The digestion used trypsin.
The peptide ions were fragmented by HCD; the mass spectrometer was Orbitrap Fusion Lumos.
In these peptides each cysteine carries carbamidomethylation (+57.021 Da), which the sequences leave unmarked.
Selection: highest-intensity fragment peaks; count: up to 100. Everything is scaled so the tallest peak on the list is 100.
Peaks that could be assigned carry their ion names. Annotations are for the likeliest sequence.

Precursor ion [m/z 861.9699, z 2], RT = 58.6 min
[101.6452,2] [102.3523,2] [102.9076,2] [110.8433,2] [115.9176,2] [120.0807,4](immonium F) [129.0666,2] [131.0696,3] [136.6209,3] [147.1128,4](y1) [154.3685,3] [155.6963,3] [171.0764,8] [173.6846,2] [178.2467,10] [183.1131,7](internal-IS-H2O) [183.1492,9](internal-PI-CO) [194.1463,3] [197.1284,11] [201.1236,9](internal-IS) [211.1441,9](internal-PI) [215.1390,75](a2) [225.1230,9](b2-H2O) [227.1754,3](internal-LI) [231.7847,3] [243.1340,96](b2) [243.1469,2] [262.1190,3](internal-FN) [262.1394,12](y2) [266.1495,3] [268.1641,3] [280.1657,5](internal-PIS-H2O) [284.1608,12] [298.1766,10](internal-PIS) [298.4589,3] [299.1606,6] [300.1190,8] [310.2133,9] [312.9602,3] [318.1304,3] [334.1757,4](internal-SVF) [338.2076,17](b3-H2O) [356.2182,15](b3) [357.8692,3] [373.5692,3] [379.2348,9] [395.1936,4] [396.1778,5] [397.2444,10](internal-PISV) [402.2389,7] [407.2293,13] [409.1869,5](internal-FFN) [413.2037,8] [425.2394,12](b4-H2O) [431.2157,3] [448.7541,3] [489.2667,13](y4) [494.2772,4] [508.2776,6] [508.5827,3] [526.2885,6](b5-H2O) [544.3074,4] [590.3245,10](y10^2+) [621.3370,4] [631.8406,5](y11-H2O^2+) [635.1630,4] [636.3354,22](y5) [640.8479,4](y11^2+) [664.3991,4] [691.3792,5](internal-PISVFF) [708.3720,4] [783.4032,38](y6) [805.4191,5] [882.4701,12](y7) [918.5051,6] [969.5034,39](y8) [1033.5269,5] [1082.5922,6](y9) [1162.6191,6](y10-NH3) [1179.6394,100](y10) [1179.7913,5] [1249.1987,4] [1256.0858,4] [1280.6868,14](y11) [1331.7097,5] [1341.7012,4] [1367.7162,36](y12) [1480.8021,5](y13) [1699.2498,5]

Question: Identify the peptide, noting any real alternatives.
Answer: {"ELISTPISVFFNIDK": "99%"}

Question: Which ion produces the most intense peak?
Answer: m/z 1179.6394 is identified as y10, representing the last 10 residues (PISVFFNIDK), charge 1+.

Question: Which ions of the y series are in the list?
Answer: y1, y2, y4, y5, y6, y7, y8, y9, y10, y11, y12 and y13.

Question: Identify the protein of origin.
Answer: Major outer membrane protein OmpA (PI172_0587, A0AAD1F6L6), residues 286 to 300 (other genes whose proteins hold it: 12).

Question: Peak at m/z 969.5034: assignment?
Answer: m/z 969.5034 is due to y8, that is, the last 8 residues (SVFFNIDK), charge 1+.